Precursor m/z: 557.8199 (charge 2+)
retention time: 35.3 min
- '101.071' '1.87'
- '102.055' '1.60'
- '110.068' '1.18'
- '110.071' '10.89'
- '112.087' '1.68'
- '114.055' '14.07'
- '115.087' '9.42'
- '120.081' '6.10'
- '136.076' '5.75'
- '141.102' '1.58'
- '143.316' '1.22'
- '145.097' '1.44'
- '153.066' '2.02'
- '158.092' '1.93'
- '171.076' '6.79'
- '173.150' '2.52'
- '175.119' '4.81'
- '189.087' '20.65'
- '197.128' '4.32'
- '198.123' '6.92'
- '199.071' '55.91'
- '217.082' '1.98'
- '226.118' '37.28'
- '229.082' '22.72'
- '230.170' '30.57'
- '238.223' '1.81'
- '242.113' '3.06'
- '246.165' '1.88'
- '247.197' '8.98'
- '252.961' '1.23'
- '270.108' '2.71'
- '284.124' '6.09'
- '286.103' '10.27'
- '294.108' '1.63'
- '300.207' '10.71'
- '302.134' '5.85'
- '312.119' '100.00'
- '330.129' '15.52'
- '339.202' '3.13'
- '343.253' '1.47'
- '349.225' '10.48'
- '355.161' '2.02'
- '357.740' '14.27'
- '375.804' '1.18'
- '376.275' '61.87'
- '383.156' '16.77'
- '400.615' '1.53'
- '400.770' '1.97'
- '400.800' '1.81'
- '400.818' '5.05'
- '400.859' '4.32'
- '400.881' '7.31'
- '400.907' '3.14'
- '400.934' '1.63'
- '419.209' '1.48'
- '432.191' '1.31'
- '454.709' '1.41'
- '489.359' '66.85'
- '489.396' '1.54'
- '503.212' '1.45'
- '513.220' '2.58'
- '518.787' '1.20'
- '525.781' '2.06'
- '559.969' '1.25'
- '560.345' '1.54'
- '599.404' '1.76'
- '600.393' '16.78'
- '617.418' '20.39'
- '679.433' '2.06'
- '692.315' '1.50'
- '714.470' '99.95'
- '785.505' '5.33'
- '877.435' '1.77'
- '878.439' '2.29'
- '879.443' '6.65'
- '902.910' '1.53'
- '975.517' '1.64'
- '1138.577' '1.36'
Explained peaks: y1 at 376.275 | y2 at 489.359 | y3 at 617.418 | y4 at 714.470 | y4++ at 357.740 | y5 at 785.505 | b1 at 114.055 | b2 at 229.082 | b3 at 330.129 | y3-H2O at 599.404 | y3-NH3 at 600.393 | y4-NH3++ at 349.225 | b3-H2O at 312.119 | b4-H2O at 383.156 | a3 at 302.134 | internal-DT-CO at 189.087 | internal-PQ-CO at 198.123 | internal-DT-H2O at 199.071 | internal-DT at 217.082 | internal-PQ at 226.118 | internal-PQL at 339.202 | immonium Q at 101.071 | whole tag at 230.170
Best match: [+42.0106]-ADTAPQLK[+229.1629]
Confidence in the match: confident, 99%
Molecular formula: C46[13C]4H84N11[15N]O16
Precursor error: +1.8 ppm
Cleavages seen: 7 of 7
Neutral mass: 1113.625 Da
Residues the ladder does not order: none

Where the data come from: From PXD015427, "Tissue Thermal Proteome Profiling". Sample species: Rattus norvegicus. The protease here was trypsin. Fragment spectra were generated by HCD and measured on Q Exactive.